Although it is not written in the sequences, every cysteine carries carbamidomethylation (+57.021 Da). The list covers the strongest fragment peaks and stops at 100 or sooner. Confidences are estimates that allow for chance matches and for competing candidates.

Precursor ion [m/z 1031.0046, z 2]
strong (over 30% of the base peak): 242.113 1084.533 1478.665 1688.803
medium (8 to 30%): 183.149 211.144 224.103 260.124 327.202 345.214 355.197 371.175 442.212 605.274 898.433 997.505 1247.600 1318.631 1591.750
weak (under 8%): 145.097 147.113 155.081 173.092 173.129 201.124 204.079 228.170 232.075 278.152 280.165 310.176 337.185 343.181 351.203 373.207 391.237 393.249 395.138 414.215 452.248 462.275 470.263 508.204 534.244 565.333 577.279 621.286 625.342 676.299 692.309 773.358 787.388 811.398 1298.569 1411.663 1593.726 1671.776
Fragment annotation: 147.113 = y1; 278.152 = y2; 391.237 = y3; 462.275 = y4; 625.342 = y5; 811.398 = y7; 898.433 = y8; 997.505 = y9; 1084.533 = y10; 1247.600 = y11; 1318.631 = y12; 1478.665 = y13; 1591.750 = y14; 1688.803 = y15; 173.092 = b2; 260.124 = b3; 373.207 = b4; 470.263 = b5; 1671.776 = y15-NH3; 155.081 = b2-H2O; 242.113 = b3-H2O; 355.197 = b4-H2O; 452.248 = b5-H2O; 565.333 = b6-H2O; 145.097 = a2; 345.214 = a4; 173.129 = int. SL-CO; 183.149 = int. LP-CO; 201.124 = int. SL; 204.079 = int. CA-CO; 211.144 = int. LP; 232.075 = int. CA; 371.175 = int. PIC; 395.138 = int. CAY; 442.212 = int. PICA; 605.274 = int. PICAY; 692.309 = int. PICAYS
Candidates, best first:
1. ATSLPICAYSVSGEYALMK [99%]
Precursor error: -0.6 ppm
Share of listed intensity explained: 87%
Backbone bonds with an ion: 16 of 18
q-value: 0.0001
Protein's organism: Nitrososphaera viennensis
Measured neutral mass: 2059.995 Da
Order taken from the database: A1-T2, G13-E14

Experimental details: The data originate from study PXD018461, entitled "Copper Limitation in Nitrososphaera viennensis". The analysed material came from Nitrososphaera viennensis EN76. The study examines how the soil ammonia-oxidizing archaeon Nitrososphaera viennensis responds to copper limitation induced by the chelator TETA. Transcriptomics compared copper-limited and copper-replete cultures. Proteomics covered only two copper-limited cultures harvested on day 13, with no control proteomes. Conditions of this sample: strain: EN76; material: cells; treatment: copper limitation (TETA chelator); time: 13 days; extract: TRIzol protein extract. Protease used: trypsin. Spectra were acquired on Q Exactive Plus. Charge deconvolution was applied to those fragments whose charge was readable.